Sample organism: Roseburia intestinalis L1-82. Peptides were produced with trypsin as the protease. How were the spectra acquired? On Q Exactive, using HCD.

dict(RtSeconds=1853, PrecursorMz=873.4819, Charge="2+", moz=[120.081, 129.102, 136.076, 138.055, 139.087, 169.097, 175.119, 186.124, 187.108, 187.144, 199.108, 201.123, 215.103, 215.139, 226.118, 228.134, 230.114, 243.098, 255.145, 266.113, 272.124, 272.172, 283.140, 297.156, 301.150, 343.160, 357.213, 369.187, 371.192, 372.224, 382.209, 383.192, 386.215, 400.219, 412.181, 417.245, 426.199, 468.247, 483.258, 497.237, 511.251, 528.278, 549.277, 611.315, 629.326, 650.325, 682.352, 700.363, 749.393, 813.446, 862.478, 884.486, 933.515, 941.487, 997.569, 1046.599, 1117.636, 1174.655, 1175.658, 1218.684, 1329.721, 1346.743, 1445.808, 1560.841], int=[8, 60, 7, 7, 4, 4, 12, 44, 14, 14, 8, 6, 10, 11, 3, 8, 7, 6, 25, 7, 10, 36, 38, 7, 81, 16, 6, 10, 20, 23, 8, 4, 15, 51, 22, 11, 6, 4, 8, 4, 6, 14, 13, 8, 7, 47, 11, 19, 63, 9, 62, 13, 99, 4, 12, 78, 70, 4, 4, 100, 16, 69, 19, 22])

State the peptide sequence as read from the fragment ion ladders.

The neutral mass of the precursor (m/z 873.4819, 2+) is 1744.949 Da.

y series, C-terminal residue first, counted from water plus a proton (19.018):
y1 175.119: +156.101 = R
y2 272.172: +97.053 = P
y3 386.215: +114.043 = N
y4 549.277: +163.062 = Y
y5 650.325: +101.048 = T
y6 749.393: +99.068 = V
y7 862.478: +113.085 = L/I
y8 933.515: +71.037 = A
y9 1046.599: +113.084 = L/I
y10 1117.636: +71.037 = A
y11 1218.684: +101.048 = T
y12 1346.743: +128.059 = Q
y13 1445.808: +99.065 = V
y14 1560.841: +115.033 = D
How far from the last y ion to MH+? 185.12 = possibly G + K (order not shown)

b ladder (N-terminus first), start = proton (1.007):
b2 186.124: +185.117 = possibly G + K (order not shown)
b3 301.150: +115.026 = D
b4 400.219: +99.069 = V
b5 528.278: +128.059 = Q
b6 629.326: +101.048 = T
b7 700.363: +71.037 = A
b8 813.446: +113.083 = L/I
b9 884.486: +71.040 = A
b10 997.569: +113.083 = L/I

Sequence with mass gaps: {185.117}DVQTALALVTYNPR. Any L could be I.

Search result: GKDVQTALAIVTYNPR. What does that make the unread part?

185.117 = GK (calculated 185.116)
The peptide's calculated mass is 1744.947 Da.

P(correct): 99%
Peaks accounted for:
136.076  immonium Y
169.097  b(2)-NH3
175.119  y(1)
186.124  b(2)
187.108  int DV-CO
201.123  int VT
215.103  int DV
228.134  int VQ
230.114  int QT
255.145  y(2)-NH3
272.172  y(2)
283.140  b(3)-H2O
301.150  b(3)
343.160  int DVQ
357.213  int TALA
369.187  y(3)-NH3
372.224  a(4)
382.209  b(4)-H2O
383.192  b(4)-NH3
386.215  y(3)
400.219  b(4)
511.251  b(5)-NH3
528.278  b(5)
549.277  y(4)
611.315  b(6)-H2O
629.326  b(6)
650.325  y(5)
682.352  b(7)-H2O
700.363  b(7)
749.393  y(6)
813.446  b(8)
862.478  y(7)
884.486  b(9)
933.515  y(8)
997.569  b(10)
1046.599  y(9)
1117.636  y(10)
1218.684  y(11)
1329.721  y(12)-NH3
1346.743  y(12)
1445.808  y(13)
1560.841  y(14)